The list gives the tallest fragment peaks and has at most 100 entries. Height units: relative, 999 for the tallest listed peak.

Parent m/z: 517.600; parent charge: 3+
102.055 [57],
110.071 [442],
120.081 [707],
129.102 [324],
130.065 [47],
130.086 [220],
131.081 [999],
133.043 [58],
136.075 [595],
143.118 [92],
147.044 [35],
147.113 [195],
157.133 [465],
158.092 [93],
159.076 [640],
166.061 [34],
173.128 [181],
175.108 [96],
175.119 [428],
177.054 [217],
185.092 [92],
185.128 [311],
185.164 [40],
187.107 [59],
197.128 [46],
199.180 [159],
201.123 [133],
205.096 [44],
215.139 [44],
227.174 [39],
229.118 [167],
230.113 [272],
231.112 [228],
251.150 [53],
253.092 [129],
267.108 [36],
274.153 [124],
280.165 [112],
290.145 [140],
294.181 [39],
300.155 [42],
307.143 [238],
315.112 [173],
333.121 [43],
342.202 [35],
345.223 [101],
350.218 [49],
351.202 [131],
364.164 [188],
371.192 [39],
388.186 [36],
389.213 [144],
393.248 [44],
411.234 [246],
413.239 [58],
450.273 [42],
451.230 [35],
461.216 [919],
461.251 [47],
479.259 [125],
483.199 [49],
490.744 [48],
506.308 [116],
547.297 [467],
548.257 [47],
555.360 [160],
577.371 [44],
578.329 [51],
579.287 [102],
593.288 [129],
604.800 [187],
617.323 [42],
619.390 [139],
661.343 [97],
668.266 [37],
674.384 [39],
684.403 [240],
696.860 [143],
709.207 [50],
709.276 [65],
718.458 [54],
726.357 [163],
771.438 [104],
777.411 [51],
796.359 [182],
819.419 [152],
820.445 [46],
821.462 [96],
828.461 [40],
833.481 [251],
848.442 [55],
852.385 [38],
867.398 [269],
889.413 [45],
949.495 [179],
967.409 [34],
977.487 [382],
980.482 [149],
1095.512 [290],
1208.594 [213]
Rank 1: SAAILDLAAEIPGC[Carbamidomethyl]K with a sodium ion in place of a proton (+21.982 Da) (unlocalised)
Confidence: 90%
Neutral mass: 1549.778 Da
Annotation: y1-H2O 129.102 | y1-NH3 130.086 | a2 131.081 | imm(C(cam)) 133.043 | y1 147.113 | b2 159.076 | b3 230.113 | y4++ 231.112 | DLA internal 300.155 | y2 307.143 | PGC[Carbamidomethyl] internal 315.112 | ILD internal 342.202 | y3 364.164 | DLAA internal 371.192 | AILD internal 413.239 | y4 461.216 | y9++ 490.744 | y10++ 548.257 | y11++ 604.800 | y12++ 661.343 | y13++ 696.860 | y7 796.359 | y8 867.398 | a10 949.495 | b10 977.487 | y9 980.482 | y10 1095.512 | y11 1208.594

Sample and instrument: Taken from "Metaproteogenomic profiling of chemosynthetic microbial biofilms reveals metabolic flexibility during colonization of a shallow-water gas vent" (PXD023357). Peptides were produced with trypsin as the protease.